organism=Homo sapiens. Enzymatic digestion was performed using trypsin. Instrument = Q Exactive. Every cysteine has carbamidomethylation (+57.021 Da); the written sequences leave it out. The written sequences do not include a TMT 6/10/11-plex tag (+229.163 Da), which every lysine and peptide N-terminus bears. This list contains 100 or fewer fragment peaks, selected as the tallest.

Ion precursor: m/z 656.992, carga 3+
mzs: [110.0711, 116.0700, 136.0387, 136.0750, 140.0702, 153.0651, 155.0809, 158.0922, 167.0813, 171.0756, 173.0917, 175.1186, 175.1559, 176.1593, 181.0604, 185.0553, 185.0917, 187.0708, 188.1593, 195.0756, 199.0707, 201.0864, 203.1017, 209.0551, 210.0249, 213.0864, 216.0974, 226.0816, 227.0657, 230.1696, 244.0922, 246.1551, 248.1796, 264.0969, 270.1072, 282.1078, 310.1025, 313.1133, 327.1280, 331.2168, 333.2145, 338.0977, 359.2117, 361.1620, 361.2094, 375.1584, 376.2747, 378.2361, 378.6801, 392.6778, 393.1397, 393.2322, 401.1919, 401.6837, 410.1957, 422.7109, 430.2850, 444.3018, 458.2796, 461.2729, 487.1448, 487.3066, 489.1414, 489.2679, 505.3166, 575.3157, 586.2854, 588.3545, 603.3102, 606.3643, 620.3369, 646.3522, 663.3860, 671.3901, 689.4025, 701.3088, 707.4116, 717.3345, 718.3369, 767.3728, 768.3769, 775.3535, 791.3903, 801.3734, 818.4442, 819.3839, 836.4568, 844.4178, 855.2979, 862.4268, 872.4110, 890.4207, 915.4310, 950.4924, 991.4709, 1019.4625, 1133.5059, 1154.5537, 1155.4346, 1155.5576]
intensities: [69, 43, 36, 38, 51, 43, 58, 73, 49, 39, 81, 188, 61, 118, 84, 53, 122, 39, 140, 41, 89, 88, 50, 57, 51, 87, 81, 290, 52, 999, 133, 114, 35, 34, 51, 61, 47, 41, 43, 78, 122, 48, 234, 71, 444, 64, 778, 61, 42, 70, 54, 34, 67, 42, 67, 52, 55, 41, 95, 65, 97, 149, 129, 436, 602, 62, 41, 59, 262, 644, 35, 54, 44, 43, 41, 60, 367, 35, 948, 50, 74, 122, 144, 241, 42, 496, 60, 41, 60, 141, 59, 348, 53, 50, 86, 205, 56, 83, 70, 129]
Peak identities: {"376.2747": "y1 +K", "505.3166": "y2 +E", "606.3643": "y3 +T", "707.4116": "y4 +T", "836.4568": "y5 +E", "950.4924": "y6 +N", "361.2094": "b1 +M", "489.2679": "b2 +Q", "603.3102": "b3 +N", "718.3369": "b4 +D", "819.3839": "b5 +T", "890.4207": "b6 +A", "1019.4625": "b7 +E", "1133.5059": "b8 +N", "487.3066": "y2-H2O", "588.3545": "y3-H2O", "689.4025": "y4-H2O", "818.4442": "y5-H2O", "586.2854": "b3-NH3", "701.3088": "b4-NH3", "801.3734": "b5-H2O", "872.4110": "b6-H2O", "333.2145": "a1", "461.2729": "a2", "575.3157": "a3", "791.3903": "a5", "862.4268": "a6", "991.4709": "a7", "155.0809": "int(TA-H2O)", "173.0917": "int(TA)", "185.0917": "int(TT-H2O)", "201.0864": "int(AE)", "203.1017": "int(TT)", "216.0974": "int(EN-CO)", "226.0816": "int(EN-H2O)", "244.0922": "int(EN)", "230.1696": "tag ion"}
Candidates:
#1 MQNDTAENETTEK, 0.99
Elemental formula: C74[13C]8H135N19[15N]2O32S | Matched intensity: 68% | Taxon: Homo sapiens